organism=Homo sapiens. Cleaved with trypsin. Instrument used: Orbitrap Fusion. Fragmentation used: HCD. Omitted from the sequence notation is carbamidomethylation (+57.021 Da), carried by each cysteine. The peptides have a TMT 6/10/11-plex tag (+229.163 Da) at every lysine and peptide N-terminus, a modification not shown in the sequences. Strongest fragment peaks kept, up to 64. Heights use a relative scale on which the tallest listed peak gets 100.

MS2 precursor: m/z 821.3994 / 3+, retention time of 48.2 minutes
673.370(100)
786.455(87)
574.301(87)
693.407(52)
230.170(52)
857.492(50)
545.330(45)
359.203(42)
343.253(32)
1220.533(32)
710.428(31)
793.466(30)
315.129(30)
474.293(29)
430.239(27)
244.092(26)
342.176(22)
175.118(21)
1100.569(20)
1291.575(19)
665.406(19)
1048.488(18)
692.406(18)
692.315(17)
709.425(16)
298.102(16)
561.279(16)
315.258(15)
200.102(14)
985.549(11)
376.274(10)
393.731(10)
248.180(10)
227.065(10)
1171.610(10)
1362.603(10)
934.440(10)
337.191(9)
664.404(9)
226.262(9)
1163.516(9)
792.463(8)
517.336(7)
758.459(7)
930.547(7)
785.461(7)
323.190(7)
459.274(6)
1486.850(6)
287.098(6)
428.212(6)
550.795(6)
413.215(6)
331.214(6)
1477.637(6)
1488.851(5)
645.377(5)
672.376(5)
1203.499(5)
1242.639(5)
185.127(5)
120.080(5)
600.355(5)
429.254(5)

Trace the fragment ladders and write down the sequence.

Precursor neutral mass is 2461.176 Da (m/z 821.3994, charge state 3+).

y ladder, starting at 19.018 for water plus a proton, read from the C-terminus:
y1 175.118: +156.100 = R
y3 359.203: +184.085 = a gap that could be P + S
y4 430.239: +71.036 = A
y5 561.279: +131.040 = M
y6 692.315: +131.036 = M
y8 934.440: +242.125 = a gap that could be E + L/I
y9 1048.488: +114.048 = N
y10 1163.516: +115.028 = D
y11 1220.533: +57.017 = G
y12 1291.575: +71.042 = A
y13 1362.603: +71.028 = A
y14 1477.637: +115.034 = D
Gap between the last y ion and the whole peptide (MH+): 984.55 = an unresolved gap

The b ladder begins at 1.007 (a proton) and is read from the N-terminus:
b1 331.214: +330.207 = T with the terminal +229.16
b2 459.274: +128.060 = Q
b3 574.301: +115.027 = D
b4 673.370: +99.069 = V
b5 786.455: +113.085 = L/I
b6 857.492: +71.037 = A
b7 985.549: +128.057 = Q
b8 1100.569: +115.020 = D
b9 1171.610: +71.041 = A
b10 1242.639: +71.029 = A

From these steps alone: TQDVLAQDAAGDN[gap 242.125]MMA[gap 184.085]R. Any L could be I.

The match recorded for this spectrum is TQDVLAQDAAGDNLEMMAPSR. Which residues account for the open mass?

- LE: calculated 242.127, observed 242.125
- PS: calculated 184.085, observed 184.085
Peptide mass: 2461.178 Da (calculated).

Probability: 99%
Fragment assignments: y1 175.118; int. LA 185.127; int. AQ 200.102; intact tag 230.170; int. QD 244.092; int. GDN 287.098; int. AQD 315.129; b1 331.214; y3-NH3 342.176; y3 359.203; y4-NH3 413.215; int. LAQD 428.212; y4 430.239; b2 459.274; y5 561.279; b3 574.301; a4 645.377; b4 673.370; y6 692.315; a5 758.459; b5 786.455; b6 857.492; y8 934.440; b7 985.549; y9 1048.488; b8 1100.569; y10 1163.516; b9 1171.610; y11-NH3 1203.499; y11 1220.533; b10 1242.639; y12 1291.575; y13 1362.603; y14 1477.637